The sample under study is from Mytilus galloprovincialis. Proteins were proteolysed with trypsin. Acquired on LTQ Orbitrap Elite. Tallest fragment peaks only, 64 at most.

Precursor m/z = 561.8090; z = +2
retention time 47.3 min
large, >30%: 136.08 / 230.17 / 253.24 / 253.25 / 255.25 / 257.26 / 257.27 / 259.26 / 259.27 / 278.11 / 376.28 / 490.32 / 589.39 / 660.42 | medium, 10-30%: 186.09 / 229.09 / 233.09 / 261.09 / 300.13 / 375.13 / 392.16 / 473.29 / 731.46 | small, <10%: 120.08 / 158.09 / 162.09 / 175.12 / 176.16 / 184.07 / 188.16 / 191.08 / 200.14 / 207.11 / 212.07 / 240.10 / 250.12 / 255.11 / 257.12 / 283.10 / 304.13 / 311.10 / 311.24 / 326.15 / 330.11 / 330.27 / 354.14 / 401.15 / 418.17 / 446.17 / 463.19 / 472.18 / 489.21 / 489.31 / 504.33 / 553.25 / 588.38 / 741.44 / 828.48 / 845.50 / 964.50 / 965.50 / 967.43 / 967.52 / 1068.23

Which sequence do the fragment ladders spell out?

The precursor m/z of 561.8090 at charge 2+ translates to a neutral mass of 1121.603 Da.

Series: y; read from: C-terminus; start: water plus a proton (19.018):
y1 376.28: +357.26 = K(+229.16)
y2 490.32: +114.04 = N
y3 589.39: +99.07 = V
y4 660.42: +71.03 = A
y5 731.46: +71.04 = A
y6 845.50: +114.04 = N
From the final y ion to the whole peptide (MH+): 277.11 = a mass that would fit N + Y

The b series goes from the N-terminus, and its starting value is a proton (1.007):
b2 278.11: +277.10 = a mass that would fit N + Y
b3 392.16: +114.05 = N
b4 463.19: +71.03 = A

Partial sequence: [gap 277.10]NAAVNK(tmt).

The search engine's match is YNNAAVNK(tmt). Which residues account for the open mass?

- YN: calculated 277.106, observed 277.10
Calculated mass 1121.603 Da; observed 1121.603 Da.

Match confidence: high, 99%
Annotation:
* 136.08 = immonium Y
* 230.17 = intact tag
* 250.12 = a2
* 257.12 = int. NAA
* 261.09 = b2-NH3
* 278.11 = b2
* 300.13 = int. NNA
* 375.13 = b3-NH3
* 376.28 = y1
* 392.16 = b3
* 446.17 = b4-NH3
* 463.19 = b4
* 473.29 = y2-NH3
* 490.32 = y2
* 589.39 = y3
* 660.42 = y4
* 731.46 = y5
* 828.48 = y6-NH3
* 845.50 = y6